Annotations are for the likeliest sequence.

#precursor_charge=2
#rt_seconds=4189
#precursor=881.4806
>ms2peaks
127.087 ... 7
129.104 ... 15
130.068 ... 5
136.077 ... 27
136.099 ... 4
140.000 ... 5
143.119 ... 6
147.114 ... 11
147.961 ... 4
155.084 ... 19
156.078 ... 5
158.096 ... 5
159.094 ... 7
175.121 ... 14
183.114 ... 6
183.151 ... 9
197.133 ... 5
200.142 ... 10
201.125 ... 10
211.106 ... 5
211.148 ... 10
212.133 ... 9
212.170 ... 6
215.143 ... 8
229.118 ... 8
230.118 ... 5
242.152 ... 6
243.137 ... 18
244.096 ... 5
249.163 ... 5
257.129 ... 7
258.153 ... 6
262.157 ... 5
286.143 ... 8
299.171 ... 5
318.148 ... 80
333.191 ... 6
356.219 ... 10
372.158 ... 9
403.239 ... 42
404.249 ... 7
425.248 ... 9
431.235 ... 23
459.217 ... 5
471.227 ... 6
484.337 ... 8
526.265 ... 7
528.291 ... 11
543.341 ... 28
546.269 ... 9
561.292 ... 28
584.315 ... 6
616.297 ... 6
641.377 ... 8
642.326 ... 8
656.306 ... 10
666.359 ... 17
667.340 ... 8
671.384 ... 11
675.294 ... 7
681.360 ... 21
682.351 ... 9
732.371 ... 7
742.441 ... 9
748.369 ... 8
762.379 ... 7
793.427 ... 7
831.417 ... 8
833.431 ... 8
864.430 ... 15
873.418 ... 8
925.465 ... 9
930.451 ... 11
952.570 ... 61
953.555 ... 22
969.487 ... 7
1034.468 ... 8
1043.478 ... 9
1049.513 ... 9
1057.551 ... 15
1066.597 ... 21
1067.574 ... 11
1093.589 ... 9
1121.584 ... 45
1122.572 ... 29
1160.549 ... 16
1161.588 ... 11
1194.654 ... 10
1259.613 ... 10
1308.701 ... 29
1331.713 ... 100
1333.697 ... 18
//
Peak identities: a(2) = 127.087; imm Y = 136.077; b(2) = 155.084; y(1)-NH3 = 158.096; y(1) = 175.121; b(3) = 318.148; GAEN internal = 372.158; a(4) = 403.239; b(4) = 431.235; y(4)-H2O = 471.227; b(5) = 528.291; y(5) = 546.269; y(10)²⁺ = 561.292; b(6) = 641.377; y(12)²⁺ = 666.359; y(8) = 925.465; y(10) = 1121.584; y(12) = 1331.713
Shortlist:
1) PGYIPIPVLHEGAENR - 99%
Modifications: none; Monoisotopic mass: 1760.9210 Da; Mass error: +14.6 ppm; Matched intensity: 37%; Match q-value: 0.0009; Protein: BAG family molecular chaperone regulator 3 (BAG3, O95817); Protein positions: 91-106; Organism: Homo sapiens; Order not fixed by the main ion series: P1-G2, P7-V8, L9-E11, G12-N15

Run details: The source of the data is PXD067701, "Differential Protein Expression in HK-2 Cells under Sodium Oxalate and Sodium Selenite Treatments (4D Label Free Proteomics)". Organism of origin: Homo sapiens. Conditions of this sample: strain: HK-2; material: cells. Proteolytic enzyme: trypsin. Instrument: Q Exactive; fragmentation: HCD.